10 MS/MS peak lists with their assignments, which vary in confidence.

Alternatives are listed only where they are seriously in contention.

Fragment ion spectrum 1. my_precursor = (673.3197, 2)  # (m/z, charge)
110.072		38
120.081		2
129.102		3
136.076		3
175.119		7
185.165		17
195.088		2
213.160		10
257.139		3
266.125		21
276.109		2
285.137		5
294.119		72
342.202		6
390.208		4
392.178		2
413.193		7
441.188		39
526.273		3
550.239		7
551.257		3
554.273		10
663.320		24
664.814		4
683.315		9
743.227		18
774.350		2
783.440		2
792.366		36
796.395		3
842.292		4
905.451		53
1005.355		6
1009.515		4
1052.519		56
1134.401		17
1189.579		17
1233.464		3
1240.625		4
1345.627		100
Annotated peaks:
- 175.119: y1+ +R
- 390.208: y3+ +SQ
- 550.239: y4+ +C(+57.02)
- 663.320: y5+ +L
- 792.366: y6+ +E
- 905.451: y7+ +I
- 1052.519: y8+ +F
- 1189.579: y9+ +H
- 294.119: b3+ +(+27.99)-GAH
- 441.188: b4+ +F
- 554.273: b5+ +I
- 683.315: b6+ +E
- 796.395: b7+ +L
- 774.350: y6-H2O+
- 276.109: b3-H2O+
- 266.125: a3+
- 413.193: a4+
- 526.273: a5+
- 1345.627: precursor+
- 257.139: internal HF-CO
- 285.137: internal HF
- 110.072: imm. H
- 120.081: imm. F
Match: (+27.99)-GAHFIELC(+57.02)SQR
Estimated probability: 0.85
Close rivals: none found
Elemental formula: C57H88N18O18S; Precursor error: +0.3 ppm; Matched intensity: 83%; Precursor neutral mass: 1344.625 Da

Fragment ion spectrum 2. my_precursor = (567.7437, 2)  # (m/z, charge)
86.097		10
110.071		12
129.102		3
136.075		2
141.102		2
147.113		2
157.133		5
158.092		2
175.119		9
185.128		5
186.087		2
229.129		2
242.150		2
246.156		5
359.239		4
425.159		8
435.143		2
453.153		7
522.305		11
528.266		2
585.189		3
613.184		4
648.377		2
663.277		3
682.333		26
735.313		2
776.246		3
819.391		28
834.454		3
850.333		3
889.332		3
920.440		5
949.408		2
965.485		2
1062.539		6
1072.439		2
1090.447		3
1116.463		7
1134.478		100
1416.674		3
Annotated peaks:
- 175.119: y1+ +R
- 246.156: y2+ +A
- 359.239: y3+ +I
- 522.305: y4+ +Y
- 682.333: y5+ +C(+57.02)
- 819.391: y6+ +H
- 920.440: y7+ +T
- 453.153: b4+
- 613.184: b5+ +C(+57.02)
- 776.246: b6+ +Y
- 889.332: b7+ +I
- 158.092: y1-NH3+
- 229.129: y2-NH3+
- 435.143: b4-H2O+
- 425.159: a4+
- 585.189: a5+
- 1134.478: precursor+
- 157.133: internal IA-CO
- 185.128: internal IA
- 86.097: imm. L/I
- 110.071: imm. H
- 136.075: imm. Y
Match: C(+39.99)ATHC(+57.02)YIAR
Estimated probability: 0.75
Close rivals: none found
Precursor neutral mass: 1133.473 Da

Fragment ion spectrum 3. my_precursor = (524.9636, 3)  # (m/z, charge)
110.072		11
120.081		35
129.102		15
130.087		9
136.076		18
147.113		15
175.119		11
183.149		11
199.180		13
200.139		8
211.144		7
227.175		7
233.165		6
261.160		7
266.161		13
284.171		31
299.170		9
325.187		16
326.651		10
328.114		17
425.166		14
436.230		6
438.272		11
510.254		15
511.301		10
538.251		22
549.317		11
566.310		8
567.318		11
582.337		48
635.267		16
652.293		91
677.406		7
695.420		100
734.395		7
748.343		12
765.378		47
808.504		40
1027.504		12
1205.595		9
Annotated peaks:
- 147.113: y1+ +K
- 284.171: y2+ +H
- 511.301: y4+ +NI
- 582.337: y5+ +A
- 695.420: y6+ +I
- 808.504: y7+ +I
- 328.114: b3+ +PDD
- 425.166: b4+ +P
- 538.251: b5+ +L
- 652.293: b6+ +N
- 765.378: b7+ +I
- 129.102: y1-H2O+
- 130.087: y1-NH3+
- 266.161: y2-H2O+
- 635.267: b6-NH3+
- 510.254: a5+
- 183.149: internal PL-CO
- 199.180: internal II-CO
- 211.144: internal PL
- 227.175: internal II
- 299.170: internal IAN
- 325.187: internal PLN
- 436.230: internal ANIH
- 438.272: internal PLNI
- 110.072: imm. H
Match: PDDPLNIIIANIHK
Estimated probability: 0.99
Close rivals: none found
Elemental formula: C71H117N19O21; Precursor error: +1.2 ppm; Matched intensity: 77%; Precursor neutral mass: 1571.869 Da; Specificity: one end was not made by the enzyme

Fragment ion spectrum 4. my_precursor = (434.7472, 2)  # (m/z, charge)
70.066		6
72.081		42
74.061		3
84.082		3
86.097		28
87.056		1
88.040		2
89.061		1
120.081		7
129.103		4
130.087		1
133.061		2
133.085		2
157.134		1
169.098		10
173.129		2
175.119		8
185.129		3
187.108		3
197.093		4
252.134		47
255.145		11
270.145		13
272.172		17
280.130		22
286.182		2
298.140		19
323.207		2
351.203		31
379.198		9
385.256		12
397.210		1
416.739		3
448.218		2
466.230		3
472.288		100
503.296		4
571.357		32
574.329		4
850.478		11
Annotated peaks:
- 175.119: y1+ +R
- 385.256: y3+ +PI
- 472.288: y4+ +S
- 197.093: b2+ +(+27.99)-AP
- 397.210: b4+ +SL
- 379.198: b4-H2O+
- 466.230: b5-H2O+
- 169.098: a2+
- 70.066: imm. P
- 86.097: imm. L/I
Match: (+27.99)-APSLSPIR
Estimated probability: 0.40
Close rivals: APS(+27.99)LSPIR (0.30); (+27.99)-APSLSIPR (0.15)
Precursor neutral mass: 867.480 Da

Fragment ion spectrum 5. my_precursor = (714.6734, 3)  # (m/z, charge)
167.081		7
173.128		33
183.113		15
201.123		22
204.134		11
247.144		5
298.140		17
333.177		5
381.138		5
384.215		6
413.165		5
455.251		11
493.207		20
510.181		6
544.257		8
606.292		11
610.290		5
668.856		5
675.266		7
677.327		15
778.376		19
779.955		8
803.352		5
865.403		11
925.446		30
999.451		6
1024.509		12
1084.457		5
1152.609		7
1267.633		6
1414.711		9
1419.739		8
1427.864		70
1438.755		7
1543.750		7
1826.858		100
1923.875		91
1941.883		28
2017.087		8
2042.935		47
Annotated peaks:
- 204.134: y2+ +GK
- 333.177: y3+ +E
- 493.207: y4+ +C(+57.02)
- 606.292: y5+ +I
- 677.327: y6+ +A
- 778.376: y7+ +T
- 925.446: y8+ +F
- 1024.509: y9+ +V
- 1152.609: y10+ +K
- 1267.633: y11+ +D
- 1414.711: y12+ +F
- 1543.750: y13+ +E
- 865.403: y15++ +GE
- 1826.858: y16+ +P
- 1941.883: y17+ +S(+27.99)
- 2042.935: y18+ +T
- 201.123: b2+ +VT
- 1923.875: y17-H2O+
- 183.113: b2-H2O+
- 298.140: b3-H2O+
- 173.128: a2+
- 247.144: internal VF
- 413.165: internal PGEE
- 675.266: internal PGEEFD
Match: VTS(+27.99)PGEEFDKVFTAIC(+57.02)EGK
Estimated probability: 0.90
Close rivals: none found
Elemental formula: C94H144N22O33S; Precursor error: -0.1 ppm; Matched intensity: 76%; Precursor neutral mass: 2140.998 Da

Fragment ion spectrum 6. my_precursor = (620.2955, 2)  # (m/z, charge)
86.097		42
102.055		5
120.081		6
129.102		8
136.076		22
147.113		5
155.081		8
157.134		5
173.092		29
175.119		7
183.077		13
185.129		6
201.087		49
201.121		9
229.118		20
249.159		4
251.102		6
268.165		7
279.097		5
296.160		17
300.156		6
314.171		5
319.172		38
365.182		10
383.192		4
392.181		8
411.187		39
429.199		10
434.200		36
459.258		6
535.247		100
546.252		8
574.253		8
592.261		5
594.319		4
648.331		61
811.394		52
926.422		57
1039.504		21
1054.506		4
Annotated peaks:
- 175.119: y1+ +R
- 319.172: y3+ +GS
- 434.200: y4+ +N(+0.98)
- 535.247: y5+ +T
- 648.331: y6+ +I
- 811.394: y7+ +Y
- 926.422: y8+ +D
- 1039.504: y9+ +L
- 201.087: b2+ +EA
- 314.171: b3+ +L
- 429.199: b4+ +D
- 592.261: b5+ +Y
- 183.077: b2-H2O+
- 296.160: b3-H2O+
- 411.187: b4-H2O+
- 574.253: b5-H2O+
- 102.055: a1+
- 173.092: a2+
- 157.134: internal AL-CO
- 185.129: internal AL
- 229.118: internal LD
- 251.102: internal DY-CO
- 279.097: internal DY
- 300.156: internal ALD
- 392.181: internal LDY
- 86.097: imm. L/I
- 136.076: imm. Y
Match: EALDYITN(+0.98)GSR
Estimated probability: 0.99
Close rivals: none found
Elemental formula: C52H82N14O21; Precursor error: -1.2 ppm; Matched intensity: 89%; Precursor neutral mass: 1238.576 Da

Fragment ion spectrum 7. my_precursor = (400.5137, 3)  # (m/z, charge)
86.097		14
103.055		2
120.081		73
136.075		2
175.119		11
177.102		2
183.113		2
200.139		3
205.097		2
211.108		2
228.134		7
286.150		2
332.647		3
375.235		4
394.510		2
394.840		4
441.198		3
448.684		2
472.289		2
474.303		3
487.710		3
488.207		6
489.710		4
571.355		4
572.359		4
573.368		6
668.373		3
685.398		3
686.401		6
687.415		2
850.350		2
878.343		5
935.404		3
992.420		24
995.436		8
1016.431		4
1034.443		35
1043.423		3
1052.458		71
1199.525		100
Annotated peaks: none
Match: unknown
Precursor neutral mass: 1198.519 Da

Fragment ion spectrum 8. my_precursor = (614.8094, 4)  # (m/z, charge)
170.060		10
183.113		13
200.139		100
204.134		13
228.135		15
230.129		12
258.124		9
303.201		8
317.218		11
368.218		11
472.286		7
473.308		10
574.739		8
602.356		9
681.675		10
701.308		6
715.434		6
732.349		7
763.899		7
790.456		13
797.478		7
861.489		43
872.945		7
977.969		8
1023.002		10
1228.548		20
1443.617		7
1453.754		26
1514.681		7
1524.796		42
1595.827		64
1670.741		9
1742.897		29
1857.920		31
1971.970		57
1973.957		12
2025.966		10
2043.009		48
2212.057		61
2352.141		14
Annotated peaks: none
Match: no confident match
Precursor neutral mass: 2455.208 Da

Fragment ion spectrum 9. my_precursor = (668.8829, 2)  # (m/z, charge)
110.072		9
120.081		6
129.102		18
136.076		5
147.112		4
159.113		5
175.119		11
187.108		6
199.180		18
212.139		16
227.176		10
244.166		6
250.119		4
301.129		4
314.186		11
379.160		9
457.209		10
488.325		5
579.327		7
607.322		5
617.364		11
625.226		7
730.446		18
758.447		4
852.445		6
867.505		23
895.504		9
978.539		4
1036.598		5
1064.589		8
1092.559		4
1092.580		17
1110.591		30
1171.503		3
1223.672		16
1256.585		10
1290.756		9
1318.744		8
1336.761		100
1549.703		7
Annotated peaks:
- 175.119: y1+ +R
- 617.364: y5+
- 730.446: y6+ +L
- 867.505: y7+ +H
- 1110.591: y9+ +S(+27.99)Q
- 1223.672: y10+ +L
- 227.176: b2+ +LL
- 607.322: b5+ +S(+27.99)QH
- 978.539: y8-NH3+
- 1092.580: y9-H2O+
- 199.180: a2+
- 579.327: a5+
- 1336.761: precursor+
- 110.072: imm. H
Match: LLS(+27.99)QHLETVIR
Estimated probability: 0.90
Close rivals: none found
Elemental formula: C59H101N17O18; Precursor error: +0.1 ppm; Matched intensity: 60%; From protein: Phragmoplastin DRP1C (DRP1C, Q8LF21); Precursor neutral mass: 1335.751 Da

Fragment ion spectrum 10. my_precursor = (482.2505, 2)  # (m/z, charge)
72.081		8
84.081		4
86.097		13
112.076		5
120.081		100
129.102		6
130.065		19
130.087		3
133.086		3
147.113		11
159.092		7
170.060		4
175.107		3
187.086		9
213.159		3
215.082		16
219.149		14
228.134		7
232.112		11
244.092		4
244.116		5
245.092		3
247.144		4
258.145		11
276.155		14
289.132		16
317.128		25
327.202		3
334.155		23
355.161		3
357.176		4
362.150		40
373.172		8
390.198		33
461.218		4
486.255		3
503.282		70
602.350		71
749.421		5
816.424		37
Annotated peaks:
- 147.113: y1+ +K
- 276.155: y2+ +E
- 390.198: y3+ +N
- 503.282: y4+ +L
- 602.350: y5+ +V
- 749.421: y6+ +F
- 215.082: b1+ +(+27.99)-W
- 362.150: b2+ +F
- 461.218: b3+ +V
- 129.102: y1-H2O+
- 130.087: y1-NH3+
- 258.145: y2-H2O+
- 373.172: y3-NH3+
- 486.255: y4-NH3+
- 187.086: a1+
- 334.155: a2+
- 213.159: internal VL
- 219.149: internal FV-CO
- 228.134: internal LN
- 244.092: internal NE
- 247.144: internal FV
- 327.202: internal VLN
- 357.176: internal LNE
- 72.081: imm. V
- 84.081: imm. K-NH3
- 86.097: imm. L/I
- 120.081: imm. F
- 159.092: imm. W
Match: (+27.99)-WFVLNEK
Estimated probability: 0.90
Close rivals: none found
Elemental formula: C47H66N10O12; Precursor error: +0.3 ppm; Matched intensity: 79%; Precursor neutral mass: 962.486 Da

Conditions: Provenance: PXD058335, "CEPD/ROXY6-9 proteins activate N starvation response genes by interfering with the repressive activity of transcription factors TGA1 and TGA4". The biological source of the sample is Arabidopsis thaliana. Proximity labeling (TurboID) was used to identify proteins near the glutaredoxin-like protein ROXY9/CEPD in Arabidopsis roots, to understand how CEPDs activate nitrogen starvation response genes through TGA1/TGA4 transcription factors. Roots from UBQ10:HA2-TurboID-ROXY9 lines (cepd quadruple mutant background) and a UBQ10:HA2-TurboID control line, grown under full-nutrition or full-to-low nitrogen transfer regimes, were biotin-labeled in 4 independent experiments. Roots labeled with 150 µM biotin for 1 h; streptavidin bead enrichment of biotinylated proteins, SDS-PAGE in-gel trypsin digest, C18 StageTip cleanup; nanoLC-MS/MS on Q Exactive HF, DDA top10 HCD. The digesting enzyme was trypsin. The mass spectrometer used for acquisition was Q Exactive HF. Where isotope peaks gave a fragment's charge, it was converted to its singly charged m/z.